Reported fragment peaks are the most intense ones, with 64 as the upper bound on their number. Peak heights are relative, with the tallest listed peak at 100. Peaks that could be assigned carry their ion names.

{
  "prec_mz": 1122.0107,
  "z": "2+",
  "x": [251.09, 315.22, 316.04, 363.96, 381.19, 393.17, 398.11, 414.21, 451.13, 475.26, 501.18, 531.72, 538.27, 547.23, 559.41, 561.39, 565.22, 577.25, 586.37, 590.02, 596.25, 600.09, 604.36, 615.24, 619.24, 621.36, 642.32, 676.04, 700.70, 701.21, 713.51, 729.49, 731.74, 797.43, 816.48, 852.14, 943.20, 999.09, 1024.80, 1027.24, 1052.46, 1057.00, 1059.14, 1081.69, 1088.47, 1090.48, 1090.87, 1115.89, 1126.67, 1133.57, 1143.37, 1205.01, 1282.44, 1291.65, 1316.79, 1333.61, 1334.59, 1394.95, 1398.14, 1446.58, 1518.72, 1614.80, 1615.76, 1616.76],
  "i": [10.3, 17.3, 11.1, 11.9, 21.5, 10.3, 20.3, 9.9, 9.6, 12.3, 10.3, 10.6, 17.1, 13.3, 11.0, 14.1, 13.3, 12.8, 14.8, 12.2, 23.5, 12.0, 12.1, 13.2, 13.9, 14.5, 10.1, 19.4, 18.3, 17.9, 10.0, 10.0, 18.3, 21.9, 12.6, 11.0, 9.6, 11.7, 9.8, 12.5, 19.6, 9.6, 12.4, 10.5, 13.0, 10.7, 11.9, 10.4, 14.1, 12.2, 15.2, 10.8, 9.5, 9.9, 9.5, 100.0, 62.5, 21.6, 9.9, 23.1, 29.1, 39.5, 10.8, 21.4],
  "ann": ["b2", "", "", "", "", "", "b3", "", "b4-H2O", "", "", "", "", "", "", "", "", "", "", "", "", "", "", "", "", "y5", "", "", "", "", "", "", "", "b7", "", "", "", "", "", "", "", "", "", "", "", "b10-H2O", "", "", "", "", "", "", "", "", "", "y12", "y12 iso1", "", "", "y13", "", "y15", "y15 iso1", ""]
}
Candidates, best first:
#1 YSM(ox)AC(cam)PALPTC(cam)GLAITESER (confidence 90%)
Modified residues: oxidation on M3, carbamidomethylation on C5 and carbamidomethylation on C11 | Intensity explained: 31% | Measured neutral mass: 2242.007 Da | Residues the ladder does not order: Y1-S2, A4-C5, P6-A7, P9-I15, T16-R20

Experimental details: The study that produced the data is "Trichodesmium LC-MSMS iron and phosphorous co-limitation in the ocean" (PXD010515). The sample was taken from Trichodesmium erythraeum IMS101. Sample conditions: strain: IMS101. Protein cleavage by trypsin. These spectra were measured on Orbitrap Fusion. Fragments were measured at unit resolution, so match them within 0.5 m/z.